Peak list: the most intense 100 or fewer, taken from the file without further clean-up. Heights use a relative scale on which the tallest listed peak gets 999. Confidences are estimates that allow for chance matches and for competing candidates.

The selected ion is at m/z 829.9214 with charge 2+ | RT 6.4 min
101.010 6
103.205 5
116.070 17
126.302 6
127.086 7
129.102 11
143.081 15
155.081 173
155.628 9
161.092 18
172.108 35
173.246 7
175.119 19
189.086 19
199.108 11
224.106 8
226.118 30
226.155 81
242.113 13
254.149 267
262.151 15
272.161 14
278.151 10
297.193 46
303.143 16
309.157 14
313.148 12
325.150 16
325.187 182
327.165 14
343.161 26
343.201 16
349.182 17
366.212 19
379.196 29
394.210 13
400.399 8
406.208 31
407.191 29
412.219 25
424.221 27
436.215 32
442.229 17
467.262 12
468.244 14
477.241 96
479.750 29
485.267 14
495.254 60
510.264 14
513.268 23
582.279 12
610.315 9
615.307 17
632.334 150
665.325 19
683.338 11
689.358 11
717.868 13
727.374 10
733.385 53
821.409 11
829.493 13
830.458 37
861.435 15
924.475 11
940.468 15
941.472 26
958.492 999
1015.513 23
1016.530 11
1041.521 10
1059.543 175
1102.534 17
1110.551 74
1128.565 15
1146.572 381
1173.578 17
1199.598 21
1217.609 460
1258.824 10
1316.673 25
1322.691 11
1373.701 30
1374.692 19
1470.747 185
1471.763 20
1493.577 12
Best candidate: STPGVASTPQTPVSSSR - secure, 99%
PTMs: none | Chemical formula: C68H115N21O27 | Neutral mass: 1657.828 Da | Residues whose order the peaks leave open: S1-T2, P12-V13
Peak assignments:
- 958.492: y9+
- 1217.609: y12+
- 1146.572: y11+
- 254.149: internal-PGV
- 1470.747: y15+
- 325.187: internal-PGVA
- 1059.543: y10+
- 155.081: internal-PG
- 632.334: y6+
- 495.254: b6-H2O+
- 733.385: y7+
- 436.215: y4+
- 1373.701: y14+
- 226.118: internal-PQ
- 479.750: y9++
- 424.221: b5-H2O+
- 343.161: b4+
- 941.472: y9-NH3+
- 1316.673: y13+
- 412.219: internal-PGVAS
- 513.268: b6+
- 1199.598: y12-H2O+
- 1471.763: y15+ isotope
- 1374.692: y14+ isotope
- 175.119: y1+
- 189.086: b2+
- 161.092: a2+
- 615.307: y6-NH3+
- 349.182: y3+
- 442.229: b5+
- 325.150: b4-H2O+
- 1128.565: y11-H2O+
- 861.435: y8+
- 262.151: y2+
- 940.468: y9-H2O+
- 309.157: internal-TPQ-H2O
- 485.267: a6+
- 327.165: internal-TPQ
- 582.279: b7-H2O+
- 821.409: p-NH3++
- 683.338: b8-H2O+
- 199.108: internal-TP
- 727.374: y15-NH3++
- 1041.521: y10-H2O+
- 610.315: internal-PQTPVS
- 127.086: internal-PG-CO

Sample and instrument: Cell lysates digested, peptides fractionated into many fractions (possibly stable isotope labelled), analysed by LC-MS/MS on an Orbitrap Fusion Lumos; reanalysed with MaxQuant. Sample details: material: cells. The protease here was trypsin. The mass spectrometer used for acquisition was Orbitrap Fusion Lumos.